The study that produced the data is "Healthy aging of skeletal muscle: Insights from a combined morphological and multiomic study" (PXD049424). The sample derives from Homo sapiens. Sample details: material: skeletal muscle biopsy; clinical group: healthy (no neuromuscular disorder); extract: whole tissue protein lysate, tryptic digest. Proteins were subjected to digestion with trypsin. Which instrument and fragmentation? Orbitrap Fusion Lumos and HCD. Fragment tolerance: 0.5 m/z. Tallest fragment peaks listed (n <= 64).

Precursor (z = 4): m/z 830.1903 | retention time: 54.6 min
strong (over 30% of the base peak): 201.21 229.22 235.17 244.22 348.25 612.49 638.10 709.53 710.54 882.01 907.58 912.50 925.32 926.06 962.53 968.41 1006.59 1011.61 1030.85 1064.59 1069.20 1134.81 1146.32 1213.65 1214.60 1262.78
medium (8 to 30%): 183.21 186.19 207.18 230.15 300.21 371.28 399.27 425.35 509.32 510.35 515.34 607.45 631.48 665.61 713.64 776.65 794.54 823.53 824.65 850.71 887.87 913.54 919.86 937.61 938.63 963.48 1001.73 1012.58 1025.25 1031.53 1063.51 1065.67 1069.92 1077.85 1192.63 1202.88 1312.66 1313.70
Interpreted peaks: 244.22: y2; 515.34: y5; 612.49: y6; 709.53: y7; 823.53: y8; 1064.59: y10; 1192.63: y11; 665.61: y12(2+); 850.71: y15(2+); 638.10: y17(3+); 1077.85: y19(2+); 1146.32: y20(2+); 1202.88: y21(2+); 887.87: y23(3+); 925.32: y24(3+); 1001.73: y26(3+); 1030.85: y27(3+); 229.22: b2; 1312.66: y12-NH3; 399.27: b4-H2O; 201.21: a2; 710.54: y7 iso1; 824.65: y8 iso1; 1065.67: y10 iso1; 1313.70: y12-NH3 iso1
Rank 1: LDSTQLQQLHNQVLLEQHQLQNPPPSSPK [high]
Mods: none
Chemical formula: C144H233N43O47
Monoisotopic mass: 3316.7164 Da
Explained intensity: 39%
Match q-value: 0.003
Neutral mass: 3316.732 Da
Residues the ladder does not order: L1-D2, T4-Q5, N11-Q12, V13-L14, L15-Q17, L20-Q21, P25-S27, P28-K29